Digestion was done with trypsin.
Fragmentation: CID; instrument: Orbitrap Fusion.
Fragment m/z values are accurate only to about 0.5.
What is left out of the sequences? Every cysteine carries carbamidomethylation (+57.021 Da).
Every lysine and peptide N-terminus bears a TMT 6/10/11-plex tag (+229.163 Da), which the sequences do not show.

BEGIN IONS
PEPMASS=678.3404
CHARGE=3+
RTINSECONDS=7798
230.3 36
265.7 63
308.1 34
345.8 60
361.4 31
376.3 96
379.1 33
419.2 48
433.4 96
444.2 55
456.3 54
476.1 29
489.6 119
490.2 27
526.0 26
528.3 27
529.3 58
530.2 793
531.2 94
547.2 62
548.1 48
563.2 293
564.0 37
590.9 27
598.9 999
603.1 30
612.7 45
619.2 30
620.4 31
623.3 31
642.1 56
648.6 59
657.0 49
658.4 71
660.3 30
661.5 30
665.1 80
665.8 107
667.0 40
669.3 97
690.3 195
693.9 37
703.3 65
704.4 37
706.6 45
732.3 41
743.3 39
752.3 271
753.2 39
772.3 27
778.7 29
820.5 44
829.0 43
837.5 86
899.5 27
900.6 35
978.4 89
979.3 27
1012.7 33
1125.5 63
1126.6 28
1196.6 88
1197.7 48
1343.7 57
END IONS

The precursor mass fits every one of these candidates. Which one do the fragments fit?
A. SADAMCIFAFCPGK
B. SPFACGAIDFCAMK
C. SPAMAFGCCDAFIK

Candidate A. The matched b and y ions number 14 for A, 1 for B and 2 for C.

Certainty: 99%
Assignments:
* 265.7 = y3(2+)
* 345.8 = y4(2+)
* 376.3 = y1
* 419.2 = y5(2+)
* 433.4 = y2
* 489.6 = b7(2+)
* 528.3 = y7(2+)
* 530.2 = y3
* 531.2 = y3 M+1
* 563.2 = b8(2+)
* 598.9 = b9(2+)
* 690.3 = y4
* 752.3 = b11(2+)
* 837.5 = y5
* 978.4 = b7
* 979.3 = b7 M+1
* 1125.5 = b8
* 1126.6 = b8 M+1
* 1196.6 = b9
* 1197.7 = b9 M+1
* 1343.7 = b10